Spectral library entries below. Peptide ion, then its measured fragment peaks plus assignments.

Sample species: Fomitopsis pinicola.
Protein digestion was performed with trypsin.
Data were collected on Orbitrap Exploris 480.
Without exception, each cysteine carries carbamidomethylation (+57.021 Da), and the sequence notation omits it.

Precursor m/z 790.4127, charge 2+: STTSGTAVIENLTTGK
136.076  16
143.042  8
147.596  8
171.077  16 <b2-H2O>
175.120  17
189.857  8
204.135  10 <y2>
217.137  20
226.539  100
226.570  38
235.074  16
262.153  13
272.124  19 <b3-H2O>
348.158  16
406.231  10 <y4>
530.303  10
633.352  13 <y6>
641.374  16
659.344  12
762.398  19 <y7>
763.414  9
773.396  23
800.426  9 <b9-H2O>
862.476  10
875.489  40 <y8>
943.498  11
974.556  29 <y9>
990.497  18
1045.583  23 <y10>
1119.552  19
1146.641  19 <y11>
1203.643  12 <y12>
1232.618  14
1290.699  14 <y13>
Probability correct: 0.99